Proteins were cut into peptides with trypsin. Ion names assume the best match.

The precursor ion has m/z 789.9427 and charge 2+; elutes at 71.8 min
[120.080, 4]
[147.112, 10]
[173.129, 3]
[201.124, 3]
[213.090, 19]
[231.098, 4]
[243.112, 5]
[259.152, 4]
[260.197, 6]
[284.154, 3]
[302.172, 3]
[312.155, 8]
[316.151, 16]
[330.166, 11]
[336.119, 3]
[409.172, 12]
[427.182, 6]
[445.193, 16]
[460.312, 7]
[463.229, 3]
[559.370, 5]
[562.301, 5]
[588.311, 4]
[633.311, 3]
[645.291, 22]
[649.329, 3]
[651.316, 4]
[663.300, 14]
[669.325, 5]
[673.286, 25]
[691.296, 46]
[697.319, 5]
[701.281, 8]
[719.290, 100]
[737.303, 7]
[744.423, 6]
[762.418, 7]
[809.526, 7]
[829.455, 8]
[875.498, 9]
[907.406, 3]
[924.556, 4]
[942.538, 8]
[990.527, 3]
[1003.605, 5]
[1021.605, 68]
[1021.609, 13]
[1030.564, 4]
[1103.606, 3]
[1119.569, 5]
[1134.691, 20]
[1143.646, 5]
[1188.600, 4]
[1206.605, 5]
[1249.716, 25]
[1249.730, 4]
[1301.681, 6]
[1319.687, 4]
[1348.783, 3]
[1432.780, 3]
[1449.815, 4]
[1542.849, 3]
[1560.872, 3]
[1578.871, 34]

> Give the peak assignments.
147.112 -> y1, 213.090 -> b2-H2O, 231.098 -> b2, 260.197 -> y2, 302.172 -> a3, 312.155 -> b3-H2O, 316.151 -> TVD internal, 330.166 -> b3, 427.182 -> b4-H2O, 445.193 -> b4, 460.312 -> y4, 463.229 -> LPDH internal, 562.301 -> PDHLV internal, 649.329 -> PDHLVS internal, 809.526 -> y7, 924.556 -> y8, 1021.605 -> y9, 1119.569 -> b10, 1134.691 -> y10, 1188.600 -> b11-H2O, 1206.605 -> b11, 1249.716 -> y11, 1301.681 -> b12-H2O, 1319.687 -> b12, 1348.783 -> y12, 1432.780 -> b13, 1578.871 -> precursor

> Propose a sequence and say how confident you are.
(+42.01)-STVDLPDHLVSLLK
Posterior probability: 99%

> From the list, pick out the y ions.
y1, y2, y4, y7, y8, y9, y10, y11 and y12.

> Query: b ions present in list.
b2, b3, b4, b10, b11, b12 and b13.

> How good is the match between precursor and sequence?
The computed m/z is 789.9405; the error is therefore +2.8 ppm.